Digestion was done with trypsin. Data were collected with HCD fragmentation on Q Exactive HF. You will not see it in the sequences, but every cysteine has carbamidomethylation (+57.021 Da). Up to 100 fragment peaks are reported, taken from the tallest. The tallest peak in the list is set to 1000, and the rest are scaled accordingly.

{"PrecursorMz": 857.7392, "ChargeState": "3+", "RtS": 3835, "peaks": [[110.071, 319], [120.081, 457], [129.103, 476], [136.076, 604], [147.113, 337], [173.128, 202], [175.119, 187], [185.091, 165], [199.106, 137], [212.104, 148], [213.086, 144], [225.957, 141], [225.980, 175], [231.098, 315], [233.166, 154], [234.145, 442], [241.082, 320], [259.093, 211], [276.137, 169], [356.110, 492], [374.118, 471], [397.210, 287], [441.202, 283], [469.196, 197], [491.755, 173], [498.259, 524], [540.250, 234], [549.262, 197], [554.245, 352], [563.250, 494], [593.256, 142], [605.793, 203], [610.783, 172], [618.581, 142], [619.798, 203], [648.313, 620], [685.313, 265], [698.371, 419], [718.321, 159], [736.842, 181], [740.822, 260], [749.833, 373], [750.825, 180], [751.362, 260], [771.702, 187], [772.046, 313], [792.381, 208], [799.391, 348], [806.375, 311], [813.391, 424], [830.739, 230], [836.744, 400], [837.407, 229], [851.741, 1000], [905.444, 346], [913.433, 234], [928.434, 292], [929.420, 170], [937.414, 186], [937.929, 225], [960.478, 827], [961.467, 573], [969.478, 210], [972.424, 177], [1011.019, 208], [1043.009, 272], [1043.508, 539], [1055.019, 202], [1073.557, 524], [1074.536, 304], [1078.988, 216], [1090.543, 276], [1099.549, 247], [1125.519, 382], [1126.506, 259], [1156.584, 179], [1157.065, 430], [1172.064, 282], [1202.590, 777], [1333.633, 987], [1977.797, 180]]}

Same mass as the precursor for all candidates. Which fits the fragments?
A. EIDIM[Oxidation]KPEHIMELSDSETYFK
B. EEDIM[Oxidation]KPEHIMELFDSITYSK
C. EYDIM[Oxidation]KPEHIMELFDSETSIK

B, which is EEDIM[Oxidation]KPEHIMELFDSITYSK. Ion matches (b and y): 2 for A, 25 for B and 1 for C.

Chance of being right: 0.99
Fragment assignments:
y(1) 147.113
y(2) 234.145
y(3) 397.210
y(3)++ 199.106
y(4) 498.259
y(6) 698.371
y(7) 813.391
y(8) 960.478
y(9) 1073.557
y(10) 1202.590
y(11) 1333.633
y(13)++ 792.381
y(15)++ 905.444
y(16)++ 969.478
y(17)++ 1043.009
y(18)++ 1099.549
y(19)++ 1157.065
b(2) 259.093
b(3) 374.118
b(9)++ 563.250
b(10)++ 619.798
b(11)++ 685.313
b(12)++ 749.833
b(13)++ 806.375
b(15)++ 937.414
y(1)-H2O 129.103
y(18)-H2O++ 1090.543
b(2)-H2O 241.082
b(3)-H2O 356.110
b(4)-H2O 469.196
b(9)-H2O++ 554.245
b(10)-H2O++ 610.783
b(12)-H2O++ 740.822
b(15)-H2O++ 928.434
b(16)-NH3++ 972.424
b(18)-H2O++ 1078.988
a(2) 231.098
prec-H2O+++ 851.741
internal-M[Oxidation]K 276.137
immonium H 110.071
immonium F 120.081
immonium Y 136.076
y(17)++ M+1 1043.508